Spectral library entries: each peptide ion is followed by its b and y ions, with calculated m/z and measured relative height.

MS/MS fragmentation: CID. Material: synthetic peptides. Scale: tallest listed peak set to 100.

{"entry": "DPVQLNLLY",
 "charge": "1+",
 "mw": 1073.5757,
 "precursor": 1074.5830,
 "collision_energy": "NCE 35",
 "masses": [440.214,553.298,635.376,667.341,763.435,780.425,893.509],
 "heights": [2,8,2,7,16,54,100],
 "assignment": ["b4","b5","y5","b6","y6","b7","b8"]}

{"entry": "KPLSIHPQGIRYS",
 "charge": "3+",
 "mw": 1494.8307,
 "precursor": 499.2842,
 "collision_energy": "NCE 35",
 "masses": [226.155,339.239,410.719,425.214,451.266,479.249,479.777,535.791,539.355,579.307,595.320,635.849,676.414,684.375,695.901,723.378,820.431,957.490,958.547],
 "heights": [4,3,84,2,6,3,8,2,2,15,14,21,33,100,9,3,12,2,1],
 "assignment": ["b2","b3","y7 2+","y3","b8 2+","y8 2+","b9 2+","y9 2+","b5","y10 2+","y5","y11 2+","b6","y12 2+","b12 2+","y6","y7","y8","b9"]}

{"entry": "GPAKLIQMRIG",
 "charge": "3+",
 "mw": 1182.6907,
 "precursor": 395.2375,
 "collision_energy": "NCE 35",
 "masses": [155.081,226.119,238.636,290.694,302.665,345.224,354.214,359.207,467.298,476.265,479.797,498.295,515.315,554.837,563.842,580.382,604.324],
 "heights": [6,1,1,7,6,5,10,2,3,29,9,3,100,3,3,8,14],
 "assignment": ["b2","b3","y4 2+","b6 2+","y5 2+","y3","b4","y6 2+","b5","y4","y8 2+","b9 2+","y9 2+","b10 2+","y10 2+","b6","y5"]}

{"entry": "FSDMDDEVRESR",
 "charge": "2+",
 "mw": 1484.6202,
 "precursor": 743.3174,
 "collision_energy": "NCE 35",
 "masses": [235.108,262.151,350.135,388.206,391.194,445.720,481.175,503.233,547.295,548.224,568.754,596.202,612.745,626.267,646.363,656.262,669.783,711.229,775.406,840.272,890.433,939.340,1095.441,1224.484,1311.516],
 "heights": [1,35,6,24,10,59,2,4,3,2,100,8,2,14,14,2,7,17,23,3,9,2,4,40,5],
 "assignment": ["b2","y2","b3","y6 2+","y3","y7 2+","b4","y8 2+","y4","b9 2+","y9 2+","b5","b10 2+","y10 2+","y5","b11 2+","y11 2+","b6","y6","b7","y7","b8","b9","b10","b11"]}

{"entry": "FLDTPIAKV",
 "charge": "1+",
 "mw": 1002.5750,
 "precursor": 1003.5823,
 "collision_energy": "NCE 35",
 "masses": [317.218,376.187,430.302,477.234,527.355,574.287,628.403,687.371,743.430,758.408,856.514,886.503],
 "heights": [7,7,3,18,95,12,100,25,20,71,3,36],
 "assignment": ["y3","b3","y4","b4","y5","b5","y6","b6","y7","b7","y8","b8"]}

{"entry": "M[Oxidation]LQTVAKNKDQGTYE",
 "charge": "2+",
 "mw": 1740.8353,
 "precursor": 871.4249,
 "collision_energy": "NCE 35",
 "masses": [311.124,389.185,469.193,490.233,573.303,577.278,589.301,597.251,637.332,660.339,677.336,712.278,716.367,741.365,788.433,797.907,840.373,902.476,954.416,1030.571,1082.511,1145.598,1153.548,1252.617,1273.657,1353.664],
 "heights": [2,6,2,4,1,2,5,14,2,5,2,5,4,7,8,16,100,4,16,7,14,22,31,6,4,8],
 "assignment": ["y2","b3","y4","b4","b10 2+","y10 2+","b5","y5","b11 2+","b6","y12 2+","y6","b13 2+","y13 2+","b7","y14 2+","y7","b8","y8","b9","y9","b10","y10","y11","b11","y12"]}

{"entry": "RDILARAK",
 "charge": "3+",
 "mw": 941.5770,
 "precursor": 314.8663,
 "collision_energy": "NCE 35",
 "masses": [147.113,218.150,223.148,249.655,272.135,279.690,285.174,336.232,363.224,374.251,385.219,393.745,398.743,445.288,498.303,558.372],
 "heights": [3,2,6,2,32,15,2,30,24,10,100,7,20,67,9,7],
 "assignment": ["y1","y2","y4 2+","b4 2+","b2","y5 2+","b5 2+","y6 2+","b6 2+","y3","b3","y7 2+","b7 2+","y4","b4","y5"]}